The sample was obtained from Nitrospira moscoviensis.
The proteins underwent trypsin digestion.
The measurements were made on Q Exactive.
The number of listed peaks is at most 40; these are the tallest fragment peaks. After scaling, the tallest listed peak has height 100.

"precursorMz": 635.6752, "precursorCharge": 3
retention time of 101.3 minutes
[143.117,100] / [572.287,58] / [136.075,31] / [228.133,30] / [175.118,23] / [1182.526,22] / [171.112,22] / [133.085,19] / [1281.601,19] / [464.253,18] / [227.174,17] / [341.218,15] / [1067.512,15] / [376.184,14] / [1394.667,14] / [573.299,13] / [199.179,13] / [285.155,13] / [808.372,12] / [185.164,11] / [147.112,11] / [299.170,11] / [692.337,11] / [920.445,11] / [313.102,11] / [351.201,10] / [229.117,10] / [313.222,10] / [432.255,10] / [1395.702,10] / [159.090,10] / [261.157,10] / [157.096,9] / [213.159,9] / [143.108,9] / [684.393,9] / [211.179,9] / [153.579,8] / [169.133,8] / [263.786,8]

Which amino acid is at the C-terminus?
That is lysine (K).

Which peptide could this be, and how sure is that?
GIGGIIIVDFIDMEREK
Confidence in the match: 99%
Also possible: none in contention

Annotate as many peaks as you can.
143.117 [a2+] | 147.112 [y1+] | 171.112 [b2+] | 228.133 [b3+] | 285.155 [b4+] | 341.218 [IGGI internal] | 376.184 [DFI internal] | 432.255 [y3+] | 692.337 [y5+] | 920.445 [y7+] | 1067.512 [y8+] | 1182.526 [y9+] | 1281.601 [y10+]

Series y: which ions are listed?
y1, y3, y5, y7, y8, y9 and y10.